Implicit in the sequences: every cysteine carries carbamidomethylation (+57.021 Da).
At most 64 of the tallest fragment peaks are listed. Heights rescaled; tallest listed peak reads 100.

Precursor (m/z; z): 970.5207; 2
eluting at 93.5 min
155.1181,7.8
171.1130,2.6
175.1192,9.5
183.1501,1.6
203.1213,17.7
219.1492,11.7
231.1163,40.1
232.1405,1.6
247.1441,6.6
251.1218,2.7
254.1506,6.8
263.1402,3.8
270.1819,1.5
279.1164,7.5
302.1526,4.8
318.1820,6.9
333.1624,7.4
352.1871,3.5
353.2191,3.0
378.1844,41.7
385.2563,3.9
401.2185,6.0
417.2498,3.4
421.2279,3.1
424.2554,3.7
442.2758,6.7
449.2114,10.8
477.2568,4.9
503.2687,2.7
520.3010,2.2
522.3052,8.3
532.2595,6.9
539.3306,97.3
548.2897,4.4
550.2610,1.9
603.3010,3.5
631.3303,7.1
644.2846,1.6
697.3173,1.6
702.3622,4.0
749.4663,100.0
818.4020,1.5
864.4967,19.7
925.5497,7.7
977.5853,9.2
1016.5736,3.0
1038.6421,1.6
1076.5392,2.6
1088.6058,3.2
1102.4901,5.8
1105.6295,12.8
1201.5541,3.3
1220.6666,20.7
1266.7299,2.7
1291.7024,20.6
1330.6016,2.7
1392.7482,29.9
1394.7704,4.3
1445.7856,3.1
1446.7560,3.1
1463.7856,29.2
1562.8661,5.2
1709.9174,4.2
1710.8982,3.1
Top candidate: VMFVATAN[+0.9840]QLDPIPGPLR
Conf.: very high, 99%
Modifications: deamidation on N8 | Chemical formula: C88H142N22O25S | Theoretical neutral mass: 1939.0237 Da | Cleavages seen: 14 of 17 | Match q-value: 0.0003 | Order taken from the database: V1-M2, P12-I13, P16-L17
Ion assignments: 171.11 internal-VA | 175.12 y(1) | 203.12 a(2) | 219.15 internal-FV-CO | 231.12 b(2) | 247.14 internal-FV | 251.12 internal-MF-CO | 279.12 internal-MF | 318.18 internal-FVA | 378.18 b(3) | 385.26 y(3) | 442.28 y(4) | 477.26 b(4) | 522.31 y(5)-NH3 | 539.33 y(5) | 548.29 b(5) | 631.33 b(6)-H2O | 702.36 b(7)-H2O | 749.47 y(7) | 864.50 y(8) | 977.59 y(9) | 1076.54 b(10) | 1088.61 y(10)-NH3 | 1105.63 y(10) | 1220.67 y(11) | 1291.70 y(12) | 1392.75 y(13) | 1445.79 y(14)-H2O | 1446.76 y(14)-NH3 | 1463.79 y(14) | 1562.87 y(15) | 1709.92 y(16)

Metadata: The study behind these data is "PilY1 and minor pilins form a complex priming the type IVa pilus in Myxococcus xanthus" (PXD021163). Biological source: Myxococcus xanthus DK 1622. Conditions of this sample: strain: DK1622 derivative. Proteolysis was carried out with trypsin. For these measurements the instrument was Q Exactive.